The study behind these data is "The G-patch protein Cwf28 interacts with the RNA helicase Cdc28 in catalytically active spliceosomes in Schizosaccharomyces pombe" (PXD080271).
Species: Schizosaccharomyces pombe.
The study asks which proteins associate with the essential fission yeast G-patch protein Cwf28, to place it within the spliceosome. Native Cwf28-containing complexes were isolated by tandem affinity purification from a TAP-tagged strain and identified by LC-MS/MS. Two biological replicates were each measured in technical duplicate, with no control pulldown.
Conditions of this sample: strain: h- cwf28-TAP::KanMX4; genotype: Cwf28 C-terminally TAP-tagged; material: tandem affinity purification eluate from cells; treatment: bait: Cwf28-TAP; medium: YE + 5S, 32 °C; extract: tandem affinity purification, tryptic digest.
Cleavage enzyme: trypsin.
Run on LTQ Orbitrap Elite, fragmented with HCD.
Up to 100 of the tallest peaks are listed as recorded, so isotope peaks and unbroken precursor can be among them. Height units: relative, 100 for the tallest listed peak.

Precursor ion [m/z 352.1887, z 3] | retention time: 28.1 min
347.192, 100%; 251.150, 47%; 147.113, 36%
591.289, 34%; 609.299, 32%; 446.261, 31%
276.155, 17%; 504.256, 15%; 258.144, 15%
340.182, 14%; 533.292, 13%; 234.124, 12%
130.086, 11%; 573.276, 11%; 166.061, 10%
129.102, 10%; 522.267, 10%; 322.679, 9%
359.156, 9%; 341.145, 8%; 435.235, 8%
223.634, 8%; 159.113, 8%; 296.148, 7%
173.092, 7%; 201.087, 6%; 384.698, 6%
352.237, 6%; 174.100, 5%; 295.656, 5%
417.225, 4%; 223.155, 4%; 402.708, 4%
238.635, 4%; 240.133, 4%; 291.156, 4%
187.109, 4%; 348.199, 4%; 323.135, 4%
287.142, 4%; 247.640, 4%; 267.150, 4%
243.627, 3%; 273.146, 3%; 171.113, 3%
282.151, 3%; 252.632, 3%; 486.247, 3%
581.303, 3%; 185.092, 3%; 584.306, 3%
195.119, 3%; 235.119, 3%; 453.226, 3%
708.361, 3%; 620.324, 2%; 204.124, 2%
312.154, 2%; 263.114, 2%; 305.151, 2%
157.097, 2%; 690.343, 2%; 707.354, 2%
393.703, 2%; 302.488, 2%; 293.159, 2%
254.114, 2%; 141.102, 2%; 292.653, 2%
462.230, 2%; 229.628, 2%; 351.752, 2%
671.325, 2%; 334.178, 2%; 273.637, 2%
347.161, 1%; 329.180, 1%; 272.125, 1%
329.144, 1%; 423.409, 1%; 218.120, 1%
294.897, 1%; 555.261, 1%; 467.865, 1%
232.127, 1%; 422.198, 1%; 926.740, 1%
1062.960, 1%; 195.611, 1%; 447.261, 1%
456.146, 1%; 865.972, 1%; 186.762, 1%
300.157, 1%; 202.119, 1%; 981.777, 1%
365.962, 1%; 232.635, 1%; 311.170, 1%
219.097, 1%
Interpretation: IHPSSSVAEK
Posterior probability: 0.99
Also possible: n/a
Modifications: none | Intensity explained: 74% | Bonds covered: 8 of 9 | Protein match: Pre-mRNA-splicing factor ATP-dependent RNA helicase-like protein cdc28 (cdc28, Q10752) | Organism: Schizosaccharomyces pombe | Observed mass: 1053.544 Da | Specificity: one end was not made by the enzyme | Order not fixed by the main ion series: I1-H2
Assignments: 129.10 [y1-H2O] | 130.09 [y1-NH3] | 147.11 [y1] | 157.10 [internal-PS-CO] | 159.11 [internal-SV-CO] | 171.11 [internal-VA] | 173.09 [internal-AE-CO] | 174.10 [y3 2+] | 185.09 [internal-PS] | 187.11 [internal-SV] | 201.09 [internal-AE] | 218.12 [b4 2+] | 223.16 [a2] | 223.63 [y4 2+] | 235.12 [internal-HP] | 251.15 [b2] | 252.63 [b5-H2O 2+] | 254.11 [internal-PSS-H2O] | 258.14 [y2-H2O] | 267.15 [y5 2+] | 272.13 [internal-PSS] | 276.16 [y2] | 296.15 [b6-H2O 2+] | 300.16 [internal-VAE] | 305.15 [b6 2+] | 329.18 [y3-H2O] | 347.19 [y3] | 359.16 [internal-PSSS] | 393.70 [y8-H2O 2+] | 402.71 [y8 2+] | 417.23 [b4-H2O] | 435.24 [b4] | 446.26 [y4] | 447.26 [y4 M+1] | 462.23 [y9-H2O 2+] | 504.26 [b5-H2O] | 522.27 [b5] | 533.29 [y5] | 581.30 [a6] | 591.29 [b6-H2O] | 609.30 [b6] | 620.32 [y6] | 707.35 [y7] | 708.36 [b7]